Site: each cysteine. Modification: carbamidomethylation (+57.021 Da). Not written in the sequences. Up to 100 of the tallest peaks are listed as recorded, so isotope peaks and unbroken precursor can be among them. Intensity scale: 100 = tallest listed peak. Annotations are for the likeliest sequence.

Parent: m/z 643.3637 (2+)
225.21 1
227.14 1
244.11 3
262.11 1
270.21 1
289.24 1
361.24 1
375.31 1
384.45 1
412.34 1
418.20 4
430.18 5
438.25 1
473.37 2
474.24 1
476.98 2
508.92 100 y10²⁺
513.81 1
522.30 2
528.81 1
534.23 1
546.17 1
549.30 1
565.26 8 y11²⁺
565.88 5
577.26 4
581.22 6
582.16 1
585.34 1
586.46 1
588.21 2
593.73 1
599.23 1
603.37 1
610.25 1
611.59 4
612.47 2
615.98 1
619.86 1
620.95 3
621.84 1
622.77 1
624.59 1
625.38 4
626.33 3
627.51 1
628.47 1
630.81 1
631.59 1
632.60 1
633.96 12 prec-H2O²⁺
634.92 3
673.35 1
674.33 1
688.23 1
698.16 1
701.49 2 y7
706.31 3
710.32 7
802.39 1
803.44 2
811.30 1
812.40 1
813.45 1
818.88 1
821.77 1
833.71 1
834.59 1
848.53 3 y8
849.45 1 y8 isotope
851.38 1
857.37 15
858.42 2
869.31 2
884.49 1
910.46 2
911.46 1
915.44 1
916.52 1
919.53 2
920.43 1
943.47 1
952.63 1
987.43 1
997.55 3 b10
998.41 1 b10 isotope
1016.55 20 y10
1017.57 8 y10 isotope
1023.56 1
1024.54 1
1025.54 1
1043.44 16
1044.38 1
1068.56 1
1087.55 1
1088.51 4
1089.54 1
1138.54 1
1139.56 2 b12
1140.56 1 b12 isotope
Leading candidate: VGLPAM(+15.99)LDAIAAK [0.99]
Chemical formula: C57H100N14O17S
Calculated mass: 1284.7112 Da
Explained intensity: 50%
Backbone bonds with an ion: 6 of 12
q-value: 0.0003
Organism: Ceratopteris richardii
Observed mass: 1284.713 Da
Order taken from the database: V1-G2, P4-A5, L7-I10

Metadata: Taxon: Ceratopteris richardii. Sample conditions: run type: fraction series; material: frond extract; extract: native extract, size exclusion chromatography. Enzyme used for proteolysis: trypsin. The mass spectrometer was Orbitrap Fusion. Expect fragment mass errors of up to 0.5 m/z.